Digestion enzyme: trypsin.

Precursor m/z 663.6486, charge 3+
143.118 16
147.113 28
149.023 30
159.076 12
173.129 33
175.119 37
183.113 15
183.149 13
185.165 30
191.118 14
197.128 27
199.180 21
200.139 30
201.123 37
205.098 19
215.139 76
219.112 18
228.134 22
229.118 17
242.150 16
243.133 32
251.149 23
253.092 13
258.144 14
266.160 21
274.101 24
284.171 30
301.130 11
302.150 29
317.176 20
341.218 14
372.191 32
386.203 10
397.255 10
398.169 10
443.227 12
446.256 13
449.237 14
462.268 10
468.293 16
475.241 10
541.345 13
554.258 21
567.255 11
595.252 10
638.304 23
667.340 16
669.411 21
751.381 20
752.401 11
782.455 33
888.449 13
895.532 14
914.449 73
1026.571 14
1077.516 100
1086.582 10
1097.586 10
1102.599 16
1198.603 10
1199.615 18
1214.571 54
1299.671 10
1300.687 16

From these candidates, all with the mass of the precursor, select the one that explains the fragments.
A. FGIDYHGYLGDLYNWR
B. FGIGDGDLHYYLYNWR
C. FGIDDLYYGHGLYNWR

Final answer: B, FGIGDGDLHYYLYNWR. Matches (b and y ions) = 5 for A, 8 for B and 5 for C.

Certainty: 99%
Peak labels: y1 175.119, y3 475.241, y4 638.304, y5 751.381, y6 914.449, y7 1077.516, y8 1214.571, b2 205.098, internal GIG 228.134, internal YLYN 554.258
Looks chimeric with: ELFAAGVTGDMLNSLALHK/3 at m/z 663.01, with y1 147.113, b2 243.133, y2 284.171, y3 397.255, y4 468.293, y7 782.455, y8 895.532, y9 1026.571, y12 1299.671